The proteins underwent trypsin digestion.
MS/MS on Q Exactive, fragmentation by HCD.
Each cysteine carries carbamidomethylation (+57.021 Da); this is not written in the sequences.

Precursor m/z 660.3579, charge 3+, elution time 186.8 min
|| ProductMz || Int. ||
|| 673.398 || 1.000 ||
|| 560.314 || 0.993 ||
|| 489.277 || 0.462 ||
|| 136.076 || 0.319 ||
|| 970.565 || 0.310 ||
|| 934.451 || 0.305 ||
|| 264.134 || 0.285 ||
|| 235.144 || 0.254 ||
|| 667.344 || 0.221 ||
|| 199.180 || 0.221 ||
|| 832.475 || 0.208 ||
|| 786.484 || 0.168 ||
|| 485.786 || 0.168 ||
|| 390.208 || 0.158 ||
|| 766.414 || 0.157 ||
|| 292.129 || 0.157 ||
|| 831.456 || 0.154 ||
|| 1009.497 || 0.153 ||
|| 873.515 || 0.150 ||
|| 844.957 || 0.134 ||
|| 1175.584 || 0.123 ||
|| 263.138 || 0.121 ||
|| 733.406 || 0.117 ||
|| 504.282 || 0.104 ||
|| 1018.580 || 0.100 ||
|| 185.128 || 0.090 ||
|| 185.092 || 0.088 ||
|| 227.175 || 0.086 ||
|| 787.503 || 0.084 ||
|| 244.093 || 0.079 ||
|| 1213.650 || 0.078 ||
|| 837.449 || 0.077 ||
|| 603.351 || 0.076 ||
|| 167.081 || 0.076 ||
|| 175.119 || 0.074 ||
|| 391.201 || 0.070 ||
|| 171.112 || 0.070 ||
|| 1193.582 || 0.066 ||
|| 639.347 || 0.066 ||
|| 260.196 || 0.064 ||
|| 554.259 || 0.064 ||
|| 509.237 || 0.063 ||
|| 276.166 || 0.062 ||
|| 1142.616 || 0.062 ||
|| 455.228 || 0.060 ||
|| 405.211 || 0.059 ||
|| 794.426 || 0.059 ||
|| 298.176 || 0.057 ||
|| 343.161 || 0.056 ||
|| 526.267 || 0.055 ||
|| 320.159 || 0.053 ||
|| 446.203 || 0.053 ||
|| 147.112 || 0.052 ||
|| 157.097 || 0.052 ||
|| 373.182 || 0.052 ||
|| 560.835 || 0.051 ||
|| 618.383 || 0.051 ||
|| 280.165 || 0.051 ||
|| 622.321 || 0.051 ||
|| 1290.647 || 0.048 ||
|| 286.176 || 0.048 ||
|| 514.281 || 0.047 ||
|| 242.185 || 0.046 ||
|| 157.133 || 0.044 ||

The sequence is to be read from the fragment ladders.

Since the precursor at m/z 660.3579 has charge 3+, its neutral mass is 1978.052 Da.

y series, C-terminal end first, starting from the mass of water plus a proton (19.018):
y1 175.119: +156.101 = R
y2 276.166: +101.047 = T
y3 390.208: +114.042 = N
y4 489.277: +99.069 = V
y5 560.314: +71.037 = A
y6 673.398: +113.084 = L/I
y7 786.484: +113.086 = L/I
y8 873.515: +87.031 = S
y9 970.565: +97.050 = P
y11 1142.616: +172.051 = a gap that may be D + G (this step gives no order)
y12 1213.650: +71.034 = A
Taking the last y ion from MH+ leaves 765.41 = residues left unassigned

Take a proton (1.007) as the start and read the b series from the N-terminus:
b2 263.138: +262.131 = a gap that may be V + Y (this step gives no order)
b3 320.159: +57.021 = G
b5 554.259: +234.100 = a gap that may be A + Y, or F + S, or H + P (this step gives no order)
b6 667.344: +113.085 = L/I
b7 766.414: +99.070 = V
b8 837.449: +71.035 = A
b10 1009.497: +172.048 = a gap that may be D + G (this step gives no order)
b12 1193.582: +184.085 = a gap that may be P + S (this step gives no order)

From these steps alone: [gap 262.131]G[gap 234.100]LVA[gap 172.048]PSLLAVNTR. L stands for leucine or isoleucine, which have the same mass.

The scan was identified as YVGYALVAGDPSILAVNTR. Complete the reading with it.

Gap 262.131 -> YV (262.132)
Gap 234.100 -> YA (234.100)
Gap 172.048 -> GD (172.048)
The whole peptide comes to 1978.052 Da, against 1978.052 measured.

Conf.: 99%
Peaks accounted for: {"y(1)": 175.119, "y(2)": 276.166, "y(3)": 390.208, "y(4)": 489.277, "y(5)": 560.314, "y(6)": 673.398, "y(7)": 786.484, "y(8)": 873.515, "y(9)": 970.565, "y(9)(2+)": 485.786, "y(11)": 1142.616, "y(12)": 1213.650, "b(2)": 263.138, "b(3)": 320.159, "b(5)": 554.259, "b(6)": 667.344, "b(7)": 766.414, "b(8)": 837.449, "b(10)": 1009.497, "b(12)": 1193.582, "y(3)-NH3": 373.182, "a(2)": 235.144, "a(5)": 526.267, "a(6)": 639.347, "internal VG": 157.097, "internal AL-CO": 157.133, "internal PS-H2O": 167.081, "internal VA": 171.112, "internal PS": 185.092, "internal AL": 185.128, "internal IL-CO": 199.180, "internal IL": 227.175, "internal AGD": 244.093, "internal PSI-H2O": 280.165, "internal GYA": 292.129, "internal PSI": 298.176, "internal VAGD": 343.161, "internal GYAL": 405.211, "imm. Y": 136.076}